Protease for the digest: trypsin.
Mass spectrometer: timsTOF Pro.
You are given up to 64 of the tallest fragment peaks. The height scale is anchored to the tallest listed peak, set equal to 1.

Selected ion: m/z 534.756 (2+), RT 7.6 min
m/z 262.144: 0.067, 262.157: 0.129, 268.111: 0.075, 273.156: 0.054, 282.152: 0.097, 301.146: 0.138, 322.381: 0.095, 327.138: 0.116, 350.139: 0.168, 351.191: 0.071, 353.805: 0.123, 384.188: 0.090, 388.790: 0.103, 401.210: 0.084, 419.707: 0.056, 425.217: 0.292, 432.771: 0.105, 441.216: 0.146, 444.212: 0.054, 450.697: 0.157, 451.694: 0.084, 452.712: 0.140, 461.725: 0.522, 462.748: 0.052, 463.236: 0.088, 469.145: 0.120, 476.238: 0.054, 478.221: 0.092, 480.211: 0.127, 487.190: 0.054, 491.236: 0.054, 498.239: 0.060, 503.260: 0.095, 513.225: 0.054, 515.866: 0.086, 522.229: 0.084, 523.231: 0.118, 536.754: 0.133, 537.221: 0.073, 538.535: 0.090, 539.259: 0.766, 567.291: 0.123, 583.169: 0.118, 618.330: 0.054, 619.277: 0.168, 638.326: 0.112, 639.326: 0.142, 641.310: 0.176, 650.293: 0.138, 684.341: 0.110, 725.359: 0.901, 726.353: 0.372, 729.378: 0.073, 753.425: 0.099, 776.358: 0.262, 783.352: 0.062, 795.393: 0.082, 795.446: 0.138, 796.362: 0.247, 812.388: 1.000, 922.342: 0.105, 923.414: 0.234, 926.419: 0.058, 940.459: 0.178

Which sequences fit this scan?
* GAQSSVNYSR [0.99]

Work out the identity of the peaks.
y7 at 812.39 | y6 at 725.36 | y4 at 539.26 | y8-H2O++ at 461.73 | y3 at 425.22 | y8-NH3 at 923.41 | y8 at 940.46 | y5 at 638.33 | y4-NH3 at 522.23 | b6-NH3 at 513.23

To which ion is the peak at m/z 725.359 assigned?
m/z 725.359 corresponds to y6, i.e. the last 6 residues (SVNYSR), charge 1+.